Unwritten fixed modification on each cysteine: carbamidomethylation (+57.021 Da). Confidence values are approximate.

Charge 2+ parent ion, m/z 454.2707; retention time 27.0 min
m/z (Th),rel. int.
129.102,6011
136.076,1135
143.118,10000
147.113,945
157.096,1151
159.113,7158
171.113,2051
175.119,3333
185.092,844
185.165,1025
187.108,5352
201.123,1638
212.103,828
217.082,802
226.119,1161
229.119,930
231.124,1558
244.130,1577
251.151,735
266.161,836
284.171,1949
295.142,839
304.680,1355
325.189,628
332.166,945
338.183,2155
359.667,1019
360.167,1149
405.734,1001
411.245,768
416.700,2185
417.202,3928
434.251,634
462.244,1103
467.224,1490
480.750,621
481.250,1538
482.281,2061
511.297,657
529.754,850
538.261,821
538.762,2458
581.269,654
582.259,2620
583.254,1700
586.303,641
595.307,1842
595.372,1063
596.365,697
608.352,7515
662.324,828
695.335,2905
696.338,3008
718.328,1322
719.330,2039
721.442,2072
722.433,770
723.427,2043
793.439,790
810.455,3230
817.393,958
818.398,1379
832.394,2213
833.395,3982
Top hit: SVIPNIHK (0.99)
Molecular formula: C41H70N12O11; Precursor mass error: -2.0 ppm; Matched intensity: 28%; Cleavages seen: 4 of 7; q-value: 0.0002; Order not shown by the fragments: S1-V2, P4-I6
Labelled peaks: y1-H2O+ = 129.10, y1+ = 147.11, a2+ = 159.11, b2+ = 187.11, y2-H2O+ = 266.16, y2+ = 284.17, y5++ = 304.68, int IPN = 325.19, int PNIH = 462.24, y5+ = 608.35, y6+ = 721.44

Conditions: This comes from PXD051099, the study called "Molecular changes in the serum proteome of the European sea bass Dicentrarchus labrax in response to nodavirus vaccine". This sample is of Dicentrarchus labrax origin. Experimental condition: material: blood serum. Proteolysis was carried out with trypsin. Recorded on Orbitrap Exploris 480.